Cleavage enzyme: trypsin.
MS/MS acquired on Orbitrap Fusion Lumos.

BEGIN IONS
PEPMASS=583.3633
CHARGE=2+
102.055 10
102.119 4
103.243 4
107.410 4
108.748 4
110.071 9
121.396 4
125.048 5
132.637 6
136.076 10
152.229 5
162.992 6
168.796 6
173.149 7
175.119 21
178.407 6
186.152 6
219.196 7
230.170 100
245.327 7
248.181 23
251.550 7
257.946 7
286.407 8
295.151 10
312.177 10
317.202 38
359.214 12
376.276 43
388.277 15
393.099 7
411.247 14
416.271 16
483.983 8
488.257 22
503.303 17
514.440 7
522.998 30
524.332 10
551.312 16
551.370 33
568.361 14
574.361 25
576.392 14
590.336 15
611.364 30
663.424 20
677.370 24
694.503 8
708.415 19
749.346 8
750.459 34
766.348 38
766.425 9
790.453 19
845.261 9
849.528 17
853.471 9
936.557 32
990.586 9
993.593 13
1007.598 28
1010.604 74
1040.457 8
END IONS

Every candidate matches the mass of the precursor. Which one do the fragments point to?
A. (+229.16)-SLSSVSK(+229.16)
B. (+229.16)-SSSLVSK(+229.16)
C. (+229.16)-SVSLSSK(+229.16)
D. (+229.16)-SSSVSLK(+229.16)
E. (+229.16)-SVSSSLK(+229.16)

Answer: E ((+229.16)-SVSSSLK(+229.16)). Matched b and y ions by option: 4 for A, 4 for B, 8 for C, 7 for D and 11 for E.

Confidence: highly likely, 90%
Runners-up: (+229.16)-SVSSSIK(+229.16) [less likely, 10%]
Assignments (top candidate): 230.170 whole tag; 376.276 y1; 317.202 b1; 750.459 y5; 574.361 precursor-18^2+; 677.370 b5; 663.424 y4; 790.453 b6; 849.528 y6; 503.303 b3; 416.271 b2; 388.277 a2; 590.336 b4; 576.392 y3